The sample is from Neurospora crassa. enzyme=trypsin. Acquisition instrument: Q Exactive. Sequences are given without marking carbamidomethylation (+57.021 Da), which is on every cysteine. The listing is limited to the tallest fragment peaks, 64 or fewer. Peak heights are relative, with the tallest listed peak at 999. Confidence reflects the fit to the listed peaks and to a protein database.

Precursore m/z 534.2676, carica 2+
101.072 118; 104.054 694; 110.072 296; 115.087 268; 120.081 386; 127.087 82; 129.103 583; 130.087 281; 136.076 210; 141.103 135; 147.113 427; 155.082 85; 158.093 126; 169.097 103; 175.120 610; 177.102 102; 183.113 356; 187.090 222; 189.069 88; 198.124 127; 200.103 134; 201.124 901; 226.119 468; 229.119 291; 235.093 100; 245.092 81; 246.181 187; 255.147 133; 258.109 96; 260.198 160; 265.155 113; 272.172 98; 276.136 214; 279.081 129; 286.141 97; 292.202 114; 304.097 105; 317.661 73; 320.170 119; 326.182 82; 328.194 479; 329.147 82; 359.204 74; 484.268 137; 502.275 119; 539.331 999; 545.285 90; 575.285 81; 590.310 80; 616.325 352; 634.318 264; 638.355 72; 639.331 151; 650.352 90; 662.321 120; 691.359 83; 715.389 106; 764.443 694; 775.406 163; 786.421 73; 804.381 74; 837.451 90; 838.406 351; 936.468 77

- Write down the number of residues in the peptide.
  10 residues.

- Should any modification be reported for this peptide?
  No, there is none to report.

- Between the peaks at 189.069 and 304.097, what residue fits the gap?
  Here the gap is 115.028, a match for aspartate (D) with its residue mass of 115.027.

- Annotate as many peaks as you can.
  [(175.120, "y1"), (272.172, "y2"), (539.331, "y5"), (764.443, "y7"), (189.069, "b2"), (304.097, "b3"), (158.093, "y1-NH3"), (255.147, "y2-NH3"), (101.072, "Imm-Q"), (104.054, "Imm-M")]

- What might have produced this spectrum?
  1. MGDPQPLGPR [high, 98%]